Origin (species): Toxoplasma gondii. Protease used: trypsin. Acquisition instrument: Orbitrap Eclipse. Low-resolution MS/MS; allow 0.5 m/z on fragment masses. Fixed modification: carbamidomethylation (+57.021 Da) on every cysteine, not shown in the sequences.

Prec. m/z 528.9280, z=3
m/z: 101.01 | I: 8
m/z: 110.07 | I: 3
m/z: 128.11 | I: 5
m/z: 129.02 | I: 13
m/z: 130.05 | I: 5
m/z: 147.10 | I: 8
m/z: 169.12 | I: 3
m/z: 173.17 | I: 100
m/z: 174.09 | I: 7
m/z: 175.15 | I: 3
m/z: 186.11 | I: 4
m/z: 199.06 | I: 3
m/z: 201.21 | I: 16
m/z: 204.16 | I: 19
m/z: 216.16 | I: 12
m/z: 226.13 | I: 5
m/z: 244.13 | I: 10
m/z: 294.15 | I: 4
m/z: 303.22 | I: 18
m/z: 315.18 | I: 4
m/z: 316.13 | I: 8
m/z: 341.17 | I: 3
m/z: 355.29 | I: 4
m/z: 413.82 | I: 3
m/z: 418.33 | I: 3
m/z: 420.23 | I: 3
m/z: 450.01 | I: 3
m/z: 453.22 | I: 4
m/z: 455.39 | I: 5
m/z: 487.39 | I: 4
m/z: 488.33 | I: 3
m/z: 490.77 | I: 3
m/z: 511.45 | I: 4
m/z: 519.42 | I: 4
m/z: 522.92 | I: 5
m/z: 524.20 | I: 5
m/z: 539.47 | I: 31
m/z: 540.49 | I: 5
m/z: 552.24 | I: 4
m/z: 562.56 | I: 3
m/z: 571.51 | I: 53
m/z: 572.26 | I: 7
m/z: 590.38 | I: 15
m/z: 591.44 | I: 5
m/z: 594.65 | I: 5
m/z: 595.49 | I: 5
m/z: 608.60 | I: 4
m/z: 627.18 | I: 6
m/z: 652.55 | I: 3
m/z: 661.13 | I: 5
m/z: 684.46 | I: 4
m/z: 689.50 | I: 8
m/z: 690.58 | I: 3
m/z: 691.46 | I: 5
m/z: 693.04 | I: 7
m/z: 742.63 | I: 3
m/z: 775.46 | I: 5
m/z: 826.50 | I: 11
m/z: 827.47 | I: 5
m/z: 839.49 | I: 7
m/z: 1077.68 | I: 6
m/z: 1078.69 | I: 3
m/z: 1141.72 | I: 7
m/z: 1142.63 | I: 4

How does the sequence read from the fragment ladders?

The precursor at m/z 528.9280, charge 3+, has a neutral mass of 1583.762 Da.

y series, C-terminal residue first, counted from water plus a proton (19.018):
y1 147.10: +128.08 = K/Q
y2 204.16: +57.06 = G
y3 303.22: +99.06 = V
y4 418.33: +115.11 = D
y5 519.42: +101.09 = T
y6 590.38: +70.96 = A
y7 689.50: +99.12 = V
y8 826.50: +137.00 = H
y 1141.72: +315.22 = a gap, perhaps E + W
Remaining mass between the last y ion and MH+: 443.05 = unidentified residues

The b series goes from the N-terminus, and its starting value is a proton (1.007):
b2 201.21: +200.20 = a gap, perhaps A + E, or L/I + S, or T + V
b3 315.18: +113.97 = N

From b 315.18, y 1141.72 and the neutral mass: 128.88 = E

Sequence with mass gaps: [200.20]NE[315.22]HVATDVG(K/Q).

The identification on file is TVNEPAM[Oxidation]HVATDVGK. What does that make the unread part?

200.20 Da is TV, whose residues add up to 200.116.
315.22 Da is PAM[Oxidation], whose residues add up to 315.125.
Whole peptide: calculated 1583.761 Da, measured 1583.762.

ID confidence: very high, 99%
Ions assigned: immonium H 110.07 | y1-H2O 129.02 | y1 147.10 | a2 173.17 | b2 201.21 | y2 204.16 | y3 303.22 | b3 315.18 | y8++ 413.82 | y4 418.33 | y9++ 487.39 | y5 519.42 | y11++ 571.51 | y6 590.38 | y6 isotope 591.44 | y7 689.50 | y7 isotope 690.58 | b13++ 691.46 | y13++ 693.04 | y14++ 742.63 | y8 826.50 | y8 isotope 827.47 | y11 1141.72 | y11 isotope 1142.63